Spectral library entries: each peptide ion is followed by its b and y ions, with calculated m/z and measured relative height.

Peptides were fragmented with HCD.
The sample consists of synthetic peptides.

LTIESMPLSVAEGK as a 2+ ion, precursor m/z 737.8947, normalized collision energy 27
#1 800.451 (int. 9999) (y8)
#2 1018.524 (int. 5097) (y10)
#3 1147.566 (int. 3798) (y11)
#4 215.139 (int. 2700) (b2)
#5 931.492 (int. 1999) (y9)
#6 1260.650 (int. 1700) (y12)
#7 404.214 (int. 1100) (y4)
#8 457.266 (int. 1000) (b4)
#9 630.829 (int. 800) (y12++)
#10 590.314 (int. 700) (y6)
#11 204.134 (int. 600) (y2)
#12 333.177 (int. 400) (y3)
#13 503.282 (int. 400) (y5)
#14 675.338 (int. 400) (b6)
#15 400.729 (int. 300) (y8++)
#16 328.223 (int. 200) (b3)
#17 703.398 (int. 200) (y7)
#18 1361.698 (int. 200) (y13)
#19 574.287 (int. 100) (y11++)
#20 681.353 (int. 100) (y13++)

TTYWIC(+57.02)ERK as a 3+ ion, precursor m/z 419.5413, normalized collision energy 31
#1 705.371 (int. 9999) (y5)
#2 592.287 (int. 8300) (y4)
#3 891.451 (int. 4199) (y6)
#4 446.229 (int. 2900) (y6++)
#5 527.761 (int. 1899) (y7++)
#6 203.103 (int. 1400) (b2)
#7 432.257 (int. 1200) (y3)
#8 303.214 (int. 1000) (y2)
#9 353.189 (int. 900) (y5++)
#10 578.284 (int. 900) (y8++)
#11 296.647 (int. 400) (y4++)
#12 152.111 (int. 300) (y2++)
#13 147.113 (int. 200) (y1)

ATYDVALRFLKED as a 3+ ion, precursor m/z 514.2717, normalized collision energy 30
#1 684.862 (int. 9999) (y11++)
#2 603.330 (int. 6699) (y10++)
#3 545.816 (int. 3601) (y9++)
#4 173.092 (int. 3401) (b2)
#5 391.182 (int. 1600) (y3)
#6 496.282 (int. 1600) (y8++)
#7 735.385 (int. 1600) (y12++)
#8 991.557 (int. 1100) (y8)
#9 263.087 (int. 700) (y2)
#10 920.520 (int. 600) (y7)
#11 807.436 (int. 500) (y6)
#12 1090.625 (int. 500) (y9)
#13 1205.652 (int. 500) (y10)
#14 134.045 (int. 300) (y1)
#15 460.764 (int. 300) (y7++)
#16 651.335 (int. 300) (y5)
#17 504.266 (int. 200) (y4)
#18 451.182 (int. 100) (b4)

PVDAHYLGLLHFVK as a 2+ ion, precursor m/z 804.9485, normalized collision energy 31
#1 608.827 (int. 9999) (b11++)
#2 1079.588 (int. 7499) (b10)
#3 312.155 (int. 6298) (b3)
#4 682.362 (int. 6000) (b12++)
#5 1089.646 (int. 5800) (y9)
#6 520.251 (int. 5600) (b5)
#7 393.250 (int. 5200) (y3)
#8 813.498 (int. 5000) (y7)
#9 926.582 (int. 4299) (y8)
#10 383.193 (int. 4199) (b4)
#11 530.309 (int. 3999) (y4)
#12 796.399 (int. 3899) (b7)
#13 966.504 (int. 3701) (b9)
#14 683.315 (int. 3601) (b6)
#15 147.113 (int. 3501) (y1)
#16 731.896 (int. 3401) (b13++)
#17 706.888 (int. 3000) (y12++)
#18 1226.704 (int. 2900) (y10)
#19 197.128 (int. 2199) (b2)
#20 613.856 (int. 2099) (y10++)
#21 246.181 (int. 1800) (y2)
#22 649.374 (int. 1000) (y11++)
#23 756.422 (int. 900) (y13++)
#24 853.420 (int. 900) (b8)
#25 1297.742 (int. 800) (y11)
#26 643.393 (int. 700) (y5)
#27 540.298 (int. 600) (b10++)

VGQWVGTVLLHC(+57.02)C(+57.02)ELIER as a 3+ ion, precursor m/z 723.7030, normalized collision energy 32
#1 800.403 (int. 9999) (y13++)
#2 849.937 (int. 5497) (y14++)
#3 285.156 (int. 4599) (b3)
#4 1116.492 (int. 3899) (y8)
#5 942.977 (int. 3701) (y15++)
#6 558.750 (int. 2500) (y8++)
#7 979.434 (int. 2500) (y7)
#8 471.235 (int. 1999) (b4)
#9 1229.577 (int. 1700) (y9)
#10 671.834 (int. 1500) (y10++)
#11 157.097 (int. 1100) (b2)
#12 175.119 (int. 1100) (y1)
#13 721.368 (int. 1100) (y11++)
#14 615.292 (int. 1000) (y9++)
#15 771.892 (int. 1000) (y12++)
#16 1035.517 (int. 1000) (y17++)
#17 819.403 (int. 900) (y6)
#18 1342.661 (int. 900) (y10)
#19 570.303 (int. 800) (b5)
#20 304.162 (int. 600) (y2)
#21 530.330 (int. 600) (y4)
#22 417.246 (int. 400) (y3)
#23 659.372 (int. 200) (y5)
#24 1599.798 (int. 200) (y13)
#25 627.325 (int. 100) (b6)
#26 1441.729 (int. 100) (y11)

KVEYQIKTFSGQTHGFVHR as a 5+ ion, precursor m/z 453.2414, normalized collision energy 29
#1 563.281 (int. 9999) (y10++)
#2 376.701 (int. 8642) (y6++)
#3 615.336 (int. 8306) (y5)
#4 175.119 (int. 7797) (y1)
#5 519.765 (int. 6105) (y9++)
#6 427.225 (int. 5765) (y7++)
#7 520.277 (int. 5765) (b4)
#8 312.178 (int. 5086) (y2)
#9 687.339 (int. 3052) (y12++)
#10 501.260 (int. 2713) (y13+++)
#11 635.995 (int. 2374) (y16+++)
#12 636.815 (int. 2374) (y11++)
#13 752.395 (int. 2374) (y6)
#14 357.213 (int. 2204) (b3)
#15 569.319 (int. 2034) (b9++)
#16 411.246 (int. 1864) (y3)
#17 495.785 (int. 1864) (b8++)
#18 679.010 (int. 1695) (y17+++)
#19 751.387 (int. 1695) (y13++)
#20 538.955 (int. 1526) (y14+++)
#21 761.419 (int. 1526) (b6)
#22 251.470 (int. 1356) (y6+++)
#23 641.346 (int. 1187) (b11++)
#24 648.335 (int. 1187) (b5)
#25 228.171 (int. 1017) (b2)
#26 308.172 (int. 1017) (y5++)
#27 491.254 (int. 1017) (y8++)
#28 285.152 (int. 847) (y7+++)
#29 346.846 (int. 847) (y9+++)
#30 568.962 (int. 847) (b15+++)
#31 581.641 (int. 847) (y15+++)
#32 156.593 (int. 678) (y2++)
#33 853.443 (int. 678) (y7)
#34 504.268 (int. 509) (b13+++)
#35 375.856 (int. 339) (y10+++)